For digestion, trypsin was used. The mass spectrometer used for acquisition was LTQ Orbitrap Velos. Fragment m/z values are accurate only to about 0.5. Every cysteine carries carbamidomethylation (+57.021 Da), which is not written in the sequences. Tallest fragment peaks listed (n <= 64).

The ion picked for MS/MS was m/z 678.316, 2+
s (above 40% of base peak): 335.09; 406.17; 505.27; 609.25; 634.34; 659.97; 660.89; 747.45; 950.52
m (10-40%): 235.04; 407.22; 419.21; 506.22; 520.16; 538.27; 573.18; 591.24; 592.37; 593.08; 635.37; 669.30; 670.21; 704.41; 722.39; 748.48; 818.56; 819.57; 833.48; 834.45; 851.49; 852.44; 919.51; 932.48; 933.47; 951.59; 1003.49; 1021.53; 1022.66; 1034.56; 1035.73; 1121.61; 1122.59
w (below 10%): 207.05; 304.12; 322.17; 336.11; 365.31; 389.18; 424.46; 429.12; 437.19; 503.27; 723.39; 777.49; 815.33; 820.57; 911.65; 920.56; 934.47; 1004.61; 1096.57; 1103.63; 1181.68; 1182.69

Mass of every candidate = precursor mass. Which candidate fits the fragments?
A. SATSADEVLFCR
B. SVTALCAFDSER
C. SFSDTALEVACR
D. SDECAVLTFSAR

C, namely SFSDTALEVACR. The b and y ion matches total 6 for A, 4 for B, 19 for C and 2 for D.

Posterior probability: 99%
Interpreted peaks: 207.05 is a2; 235.04 is b2; 304.12 is b3-H2O; 322.17 is b3; 335.09 is y2; 365.31 is y6-H2O++; 389.18 is y3-NH3; 406.17 is y3; 407.22 is y3 isotope; 419.21 is b4-H2O; 437.19 is b4; 505.27 is y4; 506.22 is y4 isotope; 520.16 is b5-H2O; 538.27 is b5; 591.24 is b6-H2O; 609.25 is b6; 634.34 is y5; 635.37 is y5 isotope; 669.30 is precursor-H2O++; 704.41 is b7-H2O; 722.39 is b7; 723.39 is b7 isotope; 747.45 is y6; 748.48 is y6 isotope; 818.56 is y7; 819.57 is y7 isotope; 851.49 is b8; 852.44 is b8 isotope; 919.51 is y8; 920.56 is y8 isotope; 932.48 is b9-H2O; 933.47 is b9-H2O isotope; 950.52 is b9; 951.59 is b9 isotope; 1003.49 is b10-H2O; 1004.61 is b10-H2O isotope; 1021.53 is b10; 1022.66 is b10 isotope; 1034.56 is y9; 1103.63 is y10-H2O; 1121.61 is y10; 1122.59 is y10 isotope; 1181.68 is b11; 1182.69 is b11 isotope